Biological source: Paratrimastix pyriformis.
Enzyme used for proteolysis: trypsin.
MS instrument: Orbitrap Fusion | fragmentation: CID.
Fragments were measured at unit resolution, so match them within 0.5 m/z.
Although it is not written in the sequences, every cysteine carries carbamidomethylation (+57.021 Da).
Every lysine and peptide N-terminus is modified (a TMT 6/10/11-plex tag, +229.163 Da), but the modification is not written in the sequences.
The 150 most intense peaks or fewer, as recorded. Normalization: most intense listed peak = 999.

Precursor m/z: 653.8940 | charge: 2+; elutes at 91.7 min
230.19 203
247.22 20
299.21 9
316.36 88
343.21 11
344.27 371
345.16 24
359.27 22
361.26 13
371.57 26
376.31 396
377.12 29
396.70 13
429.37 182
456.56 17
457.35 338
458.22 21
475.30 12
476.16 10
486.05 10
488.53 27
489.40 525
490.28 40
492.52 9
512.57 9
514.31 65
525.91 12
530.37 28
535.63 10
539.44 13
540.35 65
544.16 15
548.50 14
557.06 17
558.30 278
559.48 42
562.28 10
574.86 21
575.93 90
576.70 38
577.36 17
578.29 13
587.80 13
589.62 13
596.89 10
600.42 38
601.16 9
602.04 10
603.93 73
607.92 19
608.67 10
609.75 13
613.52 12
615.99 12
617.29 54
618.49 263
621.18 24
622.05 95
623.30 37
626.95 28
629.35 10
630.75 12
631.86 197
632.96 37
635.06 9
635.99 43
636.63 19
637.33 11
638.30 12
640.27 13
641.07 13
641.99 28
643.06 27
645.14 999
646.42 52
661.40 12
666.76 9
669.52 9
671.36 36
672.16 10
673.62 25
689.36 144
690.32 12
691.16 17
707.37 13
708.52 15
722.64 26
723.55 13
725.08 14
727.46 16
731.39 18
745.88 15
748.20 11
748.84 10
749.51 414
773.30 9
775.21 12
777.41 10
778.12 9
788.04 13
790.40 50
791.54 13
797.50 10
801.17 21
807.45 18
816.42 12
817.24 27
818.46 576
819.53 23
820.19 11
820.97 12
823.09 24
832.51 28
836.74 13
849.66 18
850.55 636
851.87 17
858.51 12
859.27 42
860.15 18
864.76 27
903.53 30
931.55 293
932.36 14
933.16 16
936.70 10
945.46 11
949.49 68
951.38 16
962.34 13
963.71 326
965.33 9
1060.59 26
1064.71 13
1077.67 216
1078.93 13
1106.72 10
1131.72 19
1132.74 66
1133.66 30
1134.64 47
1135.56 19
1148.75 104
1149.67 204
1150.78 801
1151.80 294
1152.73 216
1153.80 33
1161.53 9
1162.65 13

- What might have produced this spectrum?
  NLTMEIK (99%)

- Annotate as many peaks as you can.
  316.36 -> a1; 344.27 -> b1; 359.27 -> y1-NH3; 376.31 -> y1; 377.12 -> y1 iso1; 429.37 -> a2; 457.35 -> b2; 458.22 -> b2 iso1; 489.40 -> y2; 490.28 -> y2 iso1; 530.37 -> a3; 540.35 -> b3-H2O; 558.30 -> b3; 559.48 -> b3 iso1; 600.42 -> y3-H2O; 618.49 -> y3; 645.14 -> prec-H2O^2; 671.36 -> b4-H2O; 689.36 -> b4; 690.32 -> b4 iso1; 749.51 -> y4; 818.46 -> b5; 819.53 -> b5 iso1; 832.51 -> y5-H2O; 850.55 -> y5; 903.53 -> a6; 931.55 -> b6; 932.36 -> b6 iso1; 963.71 -> y6

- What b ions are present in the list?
  b1, b2, b3, b4, b5 and b6.

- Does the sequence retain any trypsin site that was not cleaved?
  None were missed.

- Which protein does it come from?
  Dynein assembly factor 3 (PAPYR_8006, A0ABQ8UBP4), residues 591 to 597.